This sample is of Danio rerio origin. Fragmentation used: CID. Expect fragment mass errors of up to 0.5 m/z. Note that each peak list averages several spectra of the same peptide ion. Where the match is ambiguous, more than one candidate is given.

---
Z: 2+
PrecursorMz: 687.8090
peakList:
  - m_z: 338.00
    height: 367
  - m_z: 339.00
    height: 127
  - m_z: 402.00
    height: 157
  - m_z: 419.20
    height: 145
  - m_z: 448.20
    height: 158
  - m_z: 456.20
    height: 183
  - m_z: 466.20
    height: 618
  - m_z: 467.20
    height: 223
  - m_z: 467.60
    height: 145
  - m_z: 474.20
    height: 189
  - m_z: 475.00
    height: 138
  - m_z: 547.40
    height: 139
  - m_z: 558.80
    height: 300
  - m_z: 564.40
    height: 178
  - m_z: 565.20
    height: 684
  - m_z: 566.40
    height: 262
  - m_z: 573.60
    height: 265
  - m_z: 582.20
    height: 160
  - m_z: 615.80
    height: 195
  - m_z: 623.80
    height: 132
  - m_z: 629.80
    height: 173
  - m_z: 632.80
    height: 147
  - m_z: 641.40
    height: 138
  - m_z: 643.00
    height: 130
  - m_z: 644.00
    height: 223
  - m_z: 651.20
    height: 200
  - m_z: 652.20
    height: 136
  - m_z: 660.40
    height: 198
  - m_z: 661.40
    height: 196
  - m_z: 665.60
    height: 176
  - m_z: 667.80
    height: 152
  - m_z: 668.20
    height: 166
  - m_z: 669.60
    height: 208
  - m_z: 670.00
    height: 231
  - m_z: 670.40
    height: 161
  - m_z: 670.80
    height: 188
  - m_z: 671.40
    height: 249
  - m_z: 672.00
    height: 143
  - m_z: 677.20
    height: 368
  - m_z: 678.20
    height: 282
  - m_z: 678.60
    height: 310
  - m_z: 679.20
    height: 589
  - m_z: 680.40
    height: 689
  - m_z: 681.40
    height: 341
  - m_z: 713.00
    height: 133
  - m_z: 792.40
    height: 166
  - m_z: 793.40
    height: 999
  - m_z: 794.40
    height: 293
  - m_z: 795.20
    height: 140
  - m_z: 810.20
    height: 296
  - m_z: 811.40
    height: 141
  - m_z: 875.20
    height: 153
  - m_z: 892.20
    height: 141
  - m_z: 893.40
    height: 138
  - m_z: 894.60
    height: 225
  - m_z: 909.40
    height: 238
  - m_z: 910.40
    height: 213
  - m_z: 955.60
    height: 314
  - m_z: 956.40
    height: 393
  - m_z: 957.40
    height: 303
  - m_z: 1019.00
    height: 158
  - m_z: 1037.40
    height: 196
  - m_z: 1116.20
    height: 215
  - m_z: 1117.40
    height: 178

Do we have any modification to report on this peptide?
Yes. Mods: carbamidomethylation on C4.

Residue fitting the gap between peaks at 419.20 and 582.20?
Gap 163.00: tyrosine (Y), residue mass 163.06.

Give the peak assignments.
y(2) at 338.00, y(3) at 466.20, y(4) at 565.20, y(5) at 680.40, y(6) at 793.40, y(7) at 956.40, y(8)++ at 558.80, y(9)++ at 615.80, b(4) at 419.20, b(5) at 582.20, b(7) at 810.20, b(8) at 909.40, b(9) at 1037.40, y(3)-H2O at 448.20, b(4)-NH3 at 402.00, b(6)-H2O at 677.20, b(8)-NH3 at 892.20, precursor-H2O++ at 679.20, y(3) isotope at 467.20, y(5) isotope at 681.40, y(6) isotope at 794.40, y(7) isotope at 957.40

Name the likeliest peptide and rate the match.
  SGNC[+57.0215]YLDVQYR | very strong, 99%

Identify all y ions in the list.
y2, y3, y4, y5, y6, y7, y8 and y9.

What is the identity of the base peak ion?
The ion y(6) accounts for m/z 793.40: the last 6 residues (LDVQYR), charge 1+.